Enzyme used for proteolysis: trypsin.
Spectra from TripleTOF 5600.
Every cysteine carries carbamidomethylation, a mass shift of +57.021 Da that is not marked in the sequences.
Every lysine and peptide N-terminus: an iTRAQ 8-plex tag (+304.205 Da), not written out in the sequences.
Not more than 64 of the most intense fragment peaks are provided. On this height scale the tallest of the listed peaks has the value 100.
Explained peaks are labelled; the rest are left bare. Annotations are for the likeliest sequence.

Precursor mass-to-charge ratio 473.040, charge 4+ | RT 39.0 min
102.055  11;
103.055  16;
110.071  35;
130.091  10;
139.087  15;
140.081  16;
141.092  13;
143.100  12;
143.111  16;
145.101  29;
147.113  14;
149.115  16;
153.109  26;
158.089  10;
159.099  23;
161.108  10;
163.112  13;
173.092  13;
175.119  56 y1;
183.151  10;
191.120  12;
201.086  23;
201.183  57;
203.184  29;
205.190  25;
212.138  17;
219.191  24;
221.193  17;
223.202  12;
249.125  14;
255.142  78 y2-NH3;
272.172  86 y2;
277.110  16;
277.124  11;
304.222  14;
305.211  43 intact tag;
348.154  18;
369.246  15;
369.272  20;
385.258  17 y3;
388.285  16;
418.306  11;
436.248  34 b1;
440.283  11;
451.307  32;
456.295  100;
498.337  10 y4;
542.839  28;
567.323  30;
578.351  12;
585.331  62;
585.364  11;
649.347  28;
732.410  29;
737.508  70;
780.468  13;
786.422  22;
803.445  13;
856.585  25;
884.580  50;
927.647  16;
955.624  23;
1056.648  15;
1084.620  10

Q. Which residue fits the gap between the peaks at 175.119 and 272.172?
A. The difference is 97.053, which corresponds to proline (P), residue mass 97.053.

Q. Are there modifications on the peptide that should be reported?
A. No modification to report.

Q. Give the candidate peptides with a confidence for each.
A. MTPPIKDLLPR
Confidence: 99%

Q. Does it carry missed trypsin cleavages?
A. 1 left uncut: after K6.